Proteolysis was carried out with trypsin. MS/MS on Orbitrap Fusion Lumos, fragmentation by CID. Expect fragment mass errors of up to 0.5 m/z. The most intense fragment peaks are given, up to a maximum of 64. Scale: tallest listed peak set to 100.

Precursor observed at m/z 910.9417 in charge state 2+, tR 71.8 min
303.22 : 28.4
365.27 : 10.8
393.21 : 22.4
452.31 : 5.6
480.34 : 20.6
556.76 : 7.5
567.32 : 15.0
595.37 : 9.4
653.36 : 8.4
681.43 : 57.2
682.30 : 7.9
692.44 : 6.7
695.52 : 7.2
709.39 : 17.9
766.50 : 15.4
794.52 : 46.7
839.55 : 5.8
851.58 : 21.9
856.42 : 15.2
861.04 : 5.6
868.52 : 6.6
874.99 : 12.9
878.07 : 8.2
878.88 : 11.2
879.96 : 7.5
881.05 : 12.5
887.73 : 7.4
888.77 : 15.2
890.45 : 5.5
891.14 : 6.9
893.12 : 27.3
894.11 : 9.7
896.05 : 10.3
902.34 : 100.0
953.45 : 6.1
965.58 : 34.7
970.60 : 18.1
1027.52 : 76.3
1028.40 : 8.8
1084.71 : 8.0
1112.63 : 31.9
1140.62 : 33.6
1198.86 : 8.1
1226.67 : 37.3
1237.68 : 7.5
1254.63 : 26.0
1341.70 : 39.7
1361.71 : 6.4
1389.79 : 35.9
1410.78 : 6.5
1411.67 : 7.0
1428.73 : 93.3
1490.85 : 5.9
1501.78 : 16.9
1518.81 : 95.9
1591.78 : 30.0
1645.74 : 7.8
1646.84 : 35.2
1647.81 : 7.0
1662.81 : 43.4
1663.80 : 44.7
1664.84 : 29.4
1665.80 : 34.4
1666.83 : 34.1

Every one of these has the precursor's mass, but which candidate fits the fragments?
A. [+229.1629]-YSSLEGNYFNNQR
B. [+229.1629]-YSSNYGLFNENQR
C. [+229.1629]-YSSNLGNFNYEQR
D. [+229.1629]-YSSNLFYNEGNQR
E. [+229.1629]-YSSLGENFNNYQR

C, peptide [+229.1629]-YSSNLGNFNYEQR. Series b and y, matched ions: 9 for A, 11 for B, 22 for C, 14 for D and 10 for E.

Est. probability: 99%
What each peak is: 303.22 (y2), 365.27 (a1), 393.21 (b1), 452.31 (a2), 480.34 (b2), 567.32 (b3), 595.37 (y4), 653.36 (a4), 681.43 (b4), 682.30 (b4 isotope), 692.44 (y5-17), 709.39 (y5), 766.50 (a5), 794.52 (b5), 839.55 (y6-17), 851.58 (b6), 856.42 (y6), 902.34 (p-18^2+), 953.45 (y7-17), 965.58 (b7), 970.60 (y7), 1027.52 (y8), 1028.40 (y8 isotope), 1084.71 (a8), 1112.63 (b8), 1140.62 (y9), 1226.67 (b9), 1237.68 (y10-17), 1254.63 (y10), 1341.70 (y11), 1361.71 (a10), 1389.79 (b10), 1410.78 (y12-18), 1411.67 (y12-17), 1428.73 (y12), 1490.85 (a11), 1501.78 (b11-17), 1518.81 (b11), 1646.84 (b12), 1647.81 (b12 isotope)